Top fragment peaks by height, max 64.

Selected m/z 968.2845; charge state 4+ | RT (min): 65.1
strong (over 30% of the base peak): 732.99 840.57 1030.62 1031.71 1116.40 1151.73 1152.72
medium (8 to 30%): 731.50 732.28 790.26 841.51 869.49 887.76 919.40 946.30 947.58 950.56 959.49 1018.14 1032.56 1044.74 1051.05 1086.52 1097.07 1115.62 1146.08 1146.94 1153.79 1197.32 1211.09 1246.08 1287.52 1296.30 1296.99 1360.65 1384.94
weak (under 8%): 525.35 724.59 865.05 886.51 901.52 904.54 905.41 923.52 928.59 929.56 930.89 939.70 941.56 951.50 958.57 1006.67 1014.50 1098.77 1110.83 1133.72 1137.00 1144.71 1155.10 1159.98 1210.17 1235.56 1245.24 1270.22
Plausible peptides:
* APIDKPVGPVQTQ[Deamidated]FGYHIIEVQATKPLTPPPLSAMK | 25%
* APIDKPVGPVQTQFGYHIIEVQ[Deamidated]ATKPLTPPPLSAMK | 15%
* APIDKPVGPVQTQFGYHIIEVQATKPLTPPPLSAMK with an M+1 precursor | 10%
* APIDKPVGPVQ[Deamidated]TQFGYHIIEVQATKPLTPPPLSAMK | 10%
* something else | 40%
Fragment assignments (best match):
1116.40 y31^3
1151.73 y11
1031.71 y28^3
1152.72 y11 M+1
840.57 y8
1246.08 b23^2
1097.07 b20^2
1146.08 b21^2
1296.30 b24^2
1197.32 y33^3
841.51 y8 M+1
1384.94 y25^2
1360.65 b25^2
731.50 b20^3 or b14-H2O^2
1086.52 y20^2
1210.17 b22^2
525.35 b5
1133.72 y11-H2O
904.54 y17^2
724.59 y20^3
941.56 y9

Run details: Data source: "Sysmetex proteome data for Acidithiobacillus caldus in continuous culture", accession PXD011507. The biological material was derived from Acidithiobacillus caldus. Recorded for this sample: strain: DSM 8584; genome: GCF_000175575.2; setting: axenic continuous culture, 38 °C; medium: Mackintosh basal salt medium with 5 mM potassium tetrathionate, pH 2.0. Proteolytic enzyme: trypsin. The fragmentation method was CID, and the measurements were made on LTQ Orbitrap Elite. Expect fragment mass errors of up to 0.5 m/z.